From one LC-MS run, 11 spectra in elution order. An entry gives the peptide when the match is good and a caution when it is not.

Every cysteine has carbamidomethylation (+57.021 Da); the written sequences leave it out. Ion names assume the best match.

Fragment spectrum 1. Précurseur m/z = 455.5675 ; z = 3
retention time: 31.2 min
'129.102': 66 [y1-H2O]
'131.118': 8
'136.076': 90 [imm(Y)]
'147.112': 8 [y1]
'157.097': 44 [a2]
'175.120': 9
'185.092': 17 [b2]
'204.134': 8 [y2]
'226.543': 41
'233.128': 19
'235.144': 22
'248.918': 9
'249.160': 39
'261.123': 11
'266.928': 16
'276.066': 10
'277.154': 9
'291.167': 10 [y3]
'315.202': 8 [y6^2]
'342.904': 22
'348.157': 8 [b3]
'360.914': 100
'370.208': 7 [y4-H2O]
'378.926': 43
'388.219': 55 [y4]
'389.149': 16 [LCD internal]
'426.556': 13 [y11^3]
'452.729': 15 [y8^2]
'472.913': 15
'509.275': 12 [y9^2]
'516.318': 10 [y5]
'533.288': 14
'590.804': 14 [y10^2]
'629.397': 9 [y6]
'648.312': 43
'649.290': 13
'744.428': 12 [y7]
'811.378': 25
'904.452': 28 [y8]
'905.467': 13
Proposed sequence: SPYLCDLKPSGK, probability 99%

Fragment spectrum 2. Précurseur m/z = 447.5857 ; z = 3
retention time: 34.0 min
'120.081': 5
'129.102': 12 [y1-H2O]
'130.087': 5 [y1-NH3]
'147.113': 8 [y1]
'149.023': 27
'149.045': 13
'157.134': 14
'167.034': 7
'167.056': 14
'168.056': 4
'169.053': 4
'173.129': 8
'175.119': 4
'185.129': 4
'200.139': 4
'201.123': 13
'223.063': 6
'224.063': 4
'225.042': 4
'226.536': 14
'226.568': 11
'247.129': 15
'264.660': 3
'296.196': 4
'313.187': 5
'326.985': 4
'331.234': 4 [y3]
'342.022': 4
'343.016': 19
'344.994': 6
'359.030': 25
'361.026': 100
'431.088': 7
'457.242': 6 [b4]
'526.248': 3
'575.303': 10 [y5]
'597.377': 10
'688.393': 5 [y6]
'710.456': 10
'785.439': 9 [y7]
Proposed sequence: VDKNVPIEDAIK, probability 90%

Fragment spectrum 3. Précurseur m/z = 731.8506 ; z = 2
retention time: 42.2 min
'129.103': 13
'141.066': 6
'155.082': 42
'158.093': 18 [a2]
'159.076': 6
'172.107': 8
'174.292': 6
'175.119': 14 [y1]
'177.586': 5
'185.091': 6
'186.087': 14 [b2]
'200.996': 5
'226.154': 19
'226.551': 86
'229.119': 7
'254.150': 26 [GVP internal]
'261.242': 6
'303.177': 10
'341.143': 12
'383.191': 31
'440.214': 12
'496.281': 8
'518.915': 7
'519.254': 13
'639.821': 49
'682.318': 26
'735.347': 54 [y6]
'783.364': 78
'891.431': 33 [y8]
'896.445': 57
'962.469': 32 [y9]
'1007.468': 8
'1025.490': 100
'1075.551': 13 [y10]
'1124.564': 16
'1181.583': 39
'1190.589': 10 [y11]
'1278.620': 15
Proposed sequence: NASDLAGVPQYGDR, probability 99%

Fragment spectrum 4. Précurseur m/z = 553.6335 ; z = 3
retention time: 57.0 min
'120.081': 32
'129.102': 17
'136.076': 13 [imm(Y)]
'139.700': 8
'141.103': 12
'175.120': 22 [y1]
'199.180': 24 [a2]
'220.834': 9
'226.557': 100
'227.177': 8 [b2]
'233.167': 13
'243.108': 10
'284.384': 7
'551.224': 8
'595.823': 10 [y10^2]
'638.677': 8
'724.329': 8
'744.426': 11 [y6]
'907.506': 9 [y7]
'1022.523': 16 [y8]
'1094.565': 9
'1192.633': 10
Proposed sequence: LLQNPADYVDNLKR, probability 90%

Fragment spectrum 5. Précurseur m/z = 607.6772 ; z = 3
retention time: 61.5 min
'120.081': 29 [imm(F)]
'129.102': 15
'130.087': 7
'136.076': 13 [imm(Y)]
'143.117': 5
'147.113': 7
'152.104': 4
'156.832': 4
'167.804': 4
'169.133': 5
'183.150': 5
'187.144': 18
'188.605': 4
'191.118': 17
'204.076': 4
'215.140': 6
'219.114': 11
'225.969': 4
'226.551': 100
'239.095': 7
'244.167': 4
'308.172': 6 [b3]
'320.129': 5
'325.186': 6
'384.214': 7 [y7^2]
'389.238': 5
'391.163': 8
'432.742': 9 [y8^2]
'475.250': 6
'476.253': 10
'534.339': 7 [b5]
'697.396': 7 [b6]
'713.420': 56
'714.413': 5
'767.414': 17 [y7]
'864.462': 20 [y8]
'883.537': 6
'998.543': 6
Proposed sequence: VHALLYFIPPTGHSLR, probability 90%

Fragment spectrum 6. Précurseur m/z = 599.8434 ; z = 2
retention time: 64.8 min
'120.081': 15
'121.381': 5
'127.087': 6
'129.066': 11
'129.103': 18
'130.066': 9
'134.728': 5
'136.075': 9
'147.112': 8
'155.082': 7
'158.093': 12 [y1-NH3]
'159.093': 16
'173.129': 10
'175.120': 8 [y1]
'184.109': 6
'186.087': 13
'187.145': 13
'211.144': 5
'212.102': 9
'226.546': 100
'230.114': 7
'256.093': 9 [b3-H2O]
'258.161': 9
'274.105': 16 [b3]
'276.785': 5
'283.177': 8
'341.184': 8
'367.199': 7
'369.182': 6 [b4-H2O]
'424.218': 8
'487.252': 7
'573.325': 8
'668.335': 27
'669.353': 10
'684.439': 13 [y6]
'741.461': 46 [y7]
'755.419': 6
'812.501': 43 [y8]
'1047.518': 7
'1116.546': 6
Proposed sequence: GDTLAGPLLSVR, probability 90%

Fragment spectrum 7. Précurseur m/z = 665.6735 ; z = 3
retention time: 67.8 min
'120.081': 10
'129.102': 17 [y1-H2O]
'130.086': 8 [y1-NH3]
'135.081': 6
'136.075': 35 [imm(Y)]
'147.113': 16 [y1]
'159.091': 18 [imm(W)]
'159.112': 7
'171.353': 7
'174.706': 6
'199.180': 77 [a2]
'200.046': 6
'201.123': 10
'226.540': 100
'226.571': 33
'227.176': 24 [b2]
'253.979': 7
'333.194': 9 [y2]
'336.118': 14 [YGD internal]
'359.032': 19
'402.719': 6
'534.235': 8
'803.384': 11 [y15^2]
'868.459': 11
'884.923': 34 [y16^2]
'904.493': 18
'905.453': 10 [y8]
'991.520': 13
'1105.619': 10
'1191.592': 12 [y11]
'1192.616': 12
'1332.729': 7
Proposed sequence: LLYGDLEGTKTDIDGAWK, probability 90%

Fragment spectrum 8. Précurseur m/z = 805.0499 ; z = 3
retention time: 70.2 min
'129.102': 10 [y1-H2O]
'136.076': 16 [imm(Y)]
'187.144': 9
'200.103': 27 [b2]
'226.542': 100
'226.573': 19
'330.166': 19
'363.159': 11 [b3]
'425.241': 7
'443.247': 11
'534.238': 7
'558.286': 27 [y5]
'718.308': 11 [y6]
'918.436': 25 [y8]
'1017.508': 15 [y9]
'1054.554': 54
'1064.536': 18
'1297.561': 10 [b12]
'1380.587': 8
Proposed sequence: AQYAELQSAGYDVVLSCPAENK, probability 90%

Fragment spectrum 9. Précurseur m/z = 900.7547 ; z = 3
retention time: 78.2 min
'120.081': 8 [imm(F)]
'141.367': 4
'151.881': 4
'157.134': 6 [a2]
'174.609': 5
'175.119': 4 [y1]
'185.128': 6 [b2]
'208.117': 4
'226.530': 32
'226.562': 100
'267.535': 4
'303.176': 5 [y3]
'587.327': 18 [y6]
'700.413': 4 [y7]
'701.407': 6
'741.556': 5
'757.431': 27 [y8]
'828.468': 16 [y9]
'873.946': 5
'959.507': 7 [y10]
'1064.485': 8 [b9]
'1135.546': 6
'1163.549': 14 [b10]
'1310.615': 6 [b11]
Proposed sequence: ALADYRENMVFSDNDMAGIGNIAGR, probability 90%

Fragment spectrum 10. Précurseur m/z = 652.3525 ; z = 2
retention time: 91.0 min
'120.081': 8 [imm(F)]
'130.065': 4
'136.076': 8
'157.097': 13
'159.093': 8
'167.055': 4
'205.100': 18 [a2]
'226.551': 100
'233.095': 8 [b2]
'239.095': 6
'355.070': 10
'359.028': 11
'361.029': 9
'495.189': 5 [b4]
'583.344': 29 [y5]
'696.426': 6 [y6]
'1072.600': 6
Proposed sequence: TMFDILPPELK, probability 90%

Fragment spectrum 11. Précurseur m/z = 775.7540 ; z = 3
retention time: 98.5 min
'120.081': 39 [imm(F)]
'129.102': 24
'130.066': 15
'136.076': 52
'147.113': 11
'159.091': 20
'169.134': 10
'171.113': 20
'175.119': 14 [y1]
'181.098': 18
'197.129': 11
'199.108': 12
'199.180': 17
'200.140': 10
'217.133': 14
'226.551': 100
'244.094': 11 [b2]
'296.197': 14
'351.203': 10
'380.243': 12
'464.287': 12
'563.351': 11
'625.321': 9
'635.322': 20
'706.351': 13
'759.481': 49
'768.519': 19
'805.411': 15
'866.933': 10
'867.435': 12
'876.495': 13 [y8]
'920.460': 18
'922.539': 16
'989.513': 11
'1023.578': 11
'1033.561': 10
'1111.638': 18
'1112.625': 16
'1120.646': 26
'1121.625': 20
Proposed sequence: NEEILAINQDPIVGLSISPFR, probability 60%

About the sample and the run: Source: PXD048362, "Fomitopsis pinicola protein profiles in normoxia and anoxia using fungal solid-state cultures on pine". The sample was sourced from Fomitopsis pinicola. The proteins were cleaved with trypsin. The spectra were recorded on Orbitrap Exploris 480.